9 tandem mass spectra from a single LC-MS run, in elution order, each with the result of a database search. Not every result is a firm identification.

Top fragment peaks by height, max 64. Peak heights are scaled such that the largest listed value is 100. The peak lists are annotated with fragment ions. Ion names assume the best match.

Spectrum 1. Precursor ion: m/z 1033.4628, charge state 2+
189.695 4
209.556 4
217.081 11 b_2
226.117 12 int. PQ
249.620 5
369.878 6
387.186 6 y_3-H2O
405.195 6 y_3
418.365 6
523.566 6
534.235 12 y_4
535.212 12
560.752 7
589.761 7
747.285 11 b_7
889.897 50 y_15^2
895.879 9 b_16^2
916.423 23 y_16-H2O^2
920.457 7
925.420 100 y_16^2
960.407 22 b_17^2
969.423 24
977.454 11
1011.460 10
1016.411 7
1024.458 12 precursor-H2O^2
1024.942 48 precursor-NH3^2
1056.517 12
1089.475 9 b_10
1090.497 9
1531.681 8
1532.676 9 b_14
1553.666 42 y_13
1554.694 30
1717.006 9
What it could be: {"TDAPQPDVKDEEGKEEEK, carrying a sodium ion in place of a proton (+21.982 Da) at an undetermined site": "fairly high, 90%"}
Protein: Calnexin (Canx, P35565)

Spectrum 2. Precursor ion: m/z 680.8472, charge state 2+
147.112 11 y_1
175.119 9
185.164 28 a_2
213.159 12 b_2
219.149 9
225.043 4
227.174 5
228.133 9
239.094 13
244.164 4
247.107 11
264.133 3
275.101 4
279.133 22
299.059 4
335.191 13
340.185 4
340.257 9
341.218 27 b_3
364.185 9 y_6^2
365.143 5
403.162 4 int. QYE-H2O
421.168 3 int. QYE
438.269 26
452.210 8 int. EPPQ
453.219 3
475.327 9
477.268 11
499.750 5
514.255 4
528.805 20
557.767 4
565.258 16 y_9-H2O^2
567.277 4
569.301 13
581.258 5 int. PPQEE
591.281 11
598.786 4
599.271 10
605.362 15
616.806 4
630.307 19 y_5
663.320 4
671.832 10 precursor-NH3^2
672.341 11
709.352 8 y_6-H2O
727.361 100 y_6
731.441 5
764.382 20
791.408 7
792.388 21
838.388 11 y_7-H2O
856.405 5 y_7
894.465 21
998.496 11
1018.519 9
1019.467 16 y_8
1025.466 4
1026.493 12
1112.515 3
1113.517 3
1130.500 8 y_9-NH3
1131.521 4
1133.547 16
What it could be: {"LVQYEPPQEEK picked at isotope +1": "fairly high, 90%"}
Modified residues: none

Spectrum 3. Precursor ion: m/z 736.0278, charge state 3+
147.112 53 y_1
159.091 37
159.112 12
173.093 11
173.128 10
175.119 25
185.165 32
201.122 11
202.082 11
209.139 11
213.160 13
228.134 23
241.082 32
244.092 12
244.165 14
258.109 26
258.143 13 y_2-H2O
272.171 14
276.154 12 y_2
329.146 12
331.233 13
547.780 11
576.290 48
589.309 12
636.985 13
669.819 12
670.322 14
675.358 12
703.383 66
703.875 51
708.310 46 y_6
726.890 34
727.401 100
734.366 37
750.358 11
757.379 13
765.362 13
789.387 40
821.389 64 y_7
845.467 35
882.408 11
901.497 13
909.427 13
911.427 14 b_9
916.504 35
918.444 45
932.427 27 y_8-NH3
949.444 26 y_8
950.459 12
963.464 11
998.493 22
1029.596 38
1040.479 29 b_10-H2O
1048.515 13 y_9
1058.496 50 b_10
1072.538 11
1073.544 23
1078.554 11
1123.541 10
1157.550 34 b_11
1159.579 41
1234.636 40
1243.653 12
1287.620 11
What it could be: {"AAIESQHSSFVVQITSDEEK picked at isotope +1": "fairly high, 90%"}
Modified residues: none
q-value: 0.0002
Protein: Kinesin family member 11 (Kif11, A0ABK0LIN8)

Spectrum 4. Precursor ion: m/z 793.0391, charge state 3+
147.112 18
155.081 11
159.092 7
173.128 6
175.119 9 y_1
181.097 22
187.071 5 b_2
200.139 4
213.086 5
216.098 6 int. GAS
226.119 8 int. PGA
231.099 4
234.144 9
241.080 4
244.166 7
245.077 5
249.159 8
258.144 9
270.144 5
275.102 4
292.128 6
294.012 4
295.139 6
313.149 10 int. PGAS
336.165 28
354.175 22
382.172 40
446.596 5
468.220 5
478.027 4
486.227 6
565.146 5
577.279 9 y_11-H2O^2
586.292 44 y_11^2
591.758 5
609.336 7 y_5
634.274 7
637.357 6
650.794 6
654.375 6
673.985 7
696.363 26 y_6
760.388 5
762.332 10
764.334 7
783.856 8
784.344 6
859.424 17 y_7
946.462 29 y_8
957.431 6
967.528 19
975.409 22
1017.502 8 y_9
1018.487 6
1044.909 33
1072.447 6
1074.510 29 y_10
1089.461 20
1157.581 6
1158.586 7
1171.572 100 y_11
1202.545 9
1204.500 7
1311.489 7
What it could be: {"ADETQGTSQSSLPGASYSYTGIR picked at isotope +1": "fairly high, 90%"}
Modified residues: none
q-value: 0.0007

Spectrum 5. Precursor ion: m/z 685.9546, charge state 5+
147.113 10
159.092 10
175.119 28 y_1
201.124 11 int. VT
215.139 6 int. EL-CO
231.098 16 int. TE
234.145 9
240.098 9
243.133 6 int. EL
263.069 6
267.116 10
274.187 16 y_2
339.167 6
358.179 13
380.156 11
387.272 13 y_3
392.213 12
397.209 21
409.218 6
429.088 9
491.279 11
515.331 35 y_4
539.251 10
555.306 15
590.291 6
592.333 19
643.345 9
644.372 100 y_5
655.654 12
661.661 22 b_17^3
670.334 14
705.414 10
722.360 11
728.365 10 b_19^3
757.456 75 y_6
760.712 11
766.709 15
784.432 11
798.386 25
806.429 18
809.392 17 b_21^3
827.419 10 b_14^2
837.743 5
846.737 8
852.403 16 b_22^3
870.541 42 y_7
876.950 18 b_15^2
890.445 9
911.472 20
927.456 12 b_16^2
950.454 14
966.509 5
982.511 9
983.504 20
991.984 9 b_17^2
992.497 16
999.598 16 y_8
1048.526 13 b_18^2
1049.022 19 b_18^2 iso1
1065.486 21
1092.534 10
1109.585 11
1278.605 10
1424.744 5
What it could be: {"KTDKPRPEDKDDLDVTELSNEELLEQLVR picked at isotope +1": "medium, 80%", "KTDKPRPEDKDDLDVTELSN(deam)EELLEQLVR": "very low, 15%"}
Protein: Lamina-associated polypeptide 2, isoform beta (Tmpo, Q62733)

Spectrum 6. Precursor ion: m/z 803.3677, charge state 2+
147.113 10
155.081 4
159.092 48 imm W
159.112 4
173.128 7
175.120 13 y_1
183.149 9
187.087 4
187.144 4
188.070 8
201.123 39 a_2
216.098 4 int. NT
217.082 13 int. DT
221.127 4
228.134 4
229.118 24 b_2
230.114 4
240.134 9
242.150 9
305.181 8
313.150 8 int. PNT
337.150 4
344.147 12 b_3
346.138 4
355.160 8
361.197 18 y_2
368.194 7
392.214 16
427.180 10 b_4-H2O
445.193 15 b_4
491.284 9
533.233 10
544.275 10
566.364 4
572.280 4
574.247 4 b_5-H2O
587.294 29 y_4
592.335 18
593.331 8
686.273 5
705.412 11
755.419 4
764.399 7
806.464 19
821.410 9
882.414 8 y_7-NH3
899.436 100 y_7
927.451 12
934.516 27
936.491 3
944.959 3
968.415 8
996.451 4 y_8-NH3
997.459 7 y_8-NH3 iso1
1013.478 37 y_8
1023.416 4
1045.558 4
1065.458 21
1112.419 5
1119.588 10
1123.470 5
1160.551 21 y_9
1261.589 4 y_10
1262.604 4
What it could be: {"DLDTFNPNTPEWR picked at isotope +1": "fairly high, 90%"}
Modified residues: none
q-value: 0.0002
Protein: Sortilin-related VPS10 domain containing receptor 2 (Sorcs2, D3ZW09)

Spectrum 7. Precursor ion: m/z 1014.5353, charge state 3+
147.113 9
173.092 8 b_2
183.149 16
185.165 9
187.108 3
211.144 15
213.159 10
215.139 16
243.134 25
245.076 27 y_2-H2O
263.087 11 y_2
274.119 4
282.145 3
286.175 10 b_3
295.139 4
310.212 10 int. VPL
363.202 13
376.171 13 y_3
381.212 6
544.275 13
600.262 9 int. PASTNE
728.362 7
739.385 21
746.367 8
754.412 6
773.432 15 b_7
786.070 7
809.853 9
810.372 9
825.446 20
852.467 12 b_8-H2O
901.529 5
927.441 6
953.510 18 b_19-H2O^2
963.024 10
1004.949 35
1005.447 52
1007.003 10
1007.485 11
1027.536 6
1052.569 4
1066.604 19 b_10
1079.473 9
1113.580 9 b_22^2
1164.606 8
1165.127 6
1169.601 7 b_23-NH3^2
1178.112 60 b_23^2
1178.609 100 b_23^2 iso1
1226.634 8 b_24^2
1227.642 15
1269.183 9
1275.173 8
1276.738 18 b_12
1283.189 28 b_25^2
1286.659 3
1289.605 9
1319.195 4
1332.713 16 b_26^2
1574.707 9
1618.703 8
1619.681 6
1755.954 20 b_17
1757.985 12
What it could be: {"TALMTVRPPVPLPASSHPASTNEPIVLED picked at isotope +2": "fairly high, 90%"}
Modified residues: none
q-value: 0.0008
Protein: Metastasis-associated gene family, member 2 (Mta2, B2GV01)

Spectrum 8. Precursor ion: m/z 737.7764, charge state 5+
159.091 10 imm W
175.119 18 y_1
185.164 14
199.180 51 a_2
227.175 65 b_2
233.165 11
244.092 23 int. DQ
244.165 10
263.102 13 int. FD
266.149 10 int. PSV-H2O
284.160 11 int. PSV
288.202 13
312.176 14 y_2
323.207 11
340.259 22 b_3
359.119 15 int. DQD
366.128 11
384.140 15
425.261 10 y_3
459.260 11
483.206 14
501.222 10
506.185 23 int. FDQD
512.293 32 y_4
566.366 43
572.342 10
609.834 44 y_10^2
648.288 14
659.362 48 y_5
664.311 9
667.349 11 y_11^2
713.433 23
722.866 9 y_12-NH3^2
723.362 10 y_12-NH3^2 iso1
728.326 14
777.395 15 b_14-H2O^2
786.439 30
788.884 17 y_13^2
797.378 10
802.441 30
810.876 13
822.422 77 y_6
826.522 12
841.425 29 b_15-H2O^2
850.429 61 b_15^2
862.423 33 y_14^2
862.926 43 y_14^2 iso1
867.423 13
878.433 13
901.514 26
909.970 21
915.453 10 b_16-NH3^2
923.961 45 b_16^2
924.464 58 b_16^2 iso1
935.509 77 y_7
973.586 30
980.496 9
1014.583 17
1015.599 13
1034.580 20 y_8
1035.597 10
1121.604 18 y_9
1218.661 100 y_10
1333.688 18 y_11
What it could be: {"ILIVDWDVHHGQGTQFIFDQDPSVLYFSIHR picked at isotope +2": "high, 99%"}
Modified residues: none
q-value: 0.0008
Protein: Protein deacetylase HDAC6 (Hdac6, A0A8I6GM68)

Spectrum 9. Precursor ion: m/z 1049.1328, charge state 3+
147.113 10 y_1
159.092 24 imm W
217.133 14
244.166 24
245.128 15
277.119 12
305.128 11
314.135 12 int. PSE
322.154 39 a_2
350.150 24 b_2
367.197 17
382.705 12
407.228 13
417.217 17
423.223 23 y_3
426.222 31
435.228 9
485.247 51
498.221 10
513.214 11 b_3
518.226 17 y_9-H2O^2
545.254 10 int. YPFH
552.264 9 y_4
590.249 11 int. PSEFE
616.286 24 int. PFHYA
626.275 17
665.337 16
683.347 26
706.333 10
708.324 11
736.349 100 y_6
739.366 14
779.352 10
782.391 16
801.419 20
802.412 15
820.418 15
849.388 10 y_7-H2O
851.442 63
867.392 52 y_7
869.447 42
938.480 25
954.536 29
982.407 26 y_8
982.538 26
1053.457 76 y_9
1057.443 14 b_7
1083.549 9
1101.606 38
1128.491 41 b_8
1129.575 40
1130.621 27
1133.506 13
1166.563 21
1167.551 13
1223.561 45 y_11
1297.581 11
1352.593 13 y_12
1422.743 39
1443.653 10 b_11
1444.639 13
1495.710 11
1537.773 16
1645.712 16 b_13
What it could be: {"WYYPFHYAPFASDFEGIADMPSEFEK picked at isotope +1": "high, 99%"}
Modified residues: none
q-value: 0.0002

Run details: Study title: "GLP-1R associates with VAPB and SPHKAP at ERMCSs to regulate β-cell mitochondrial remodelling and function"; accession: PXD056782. The sample is from Rattus norvegicus. Experimental condition: material: beta cell line (insulinoma cells); extract: anti-FLAG co-immunoprecipitate, on-bead tryptic digest. Peptides were produced with trypsin as the protease. Mass spectrometer Q Exactive, fragmentation HCD.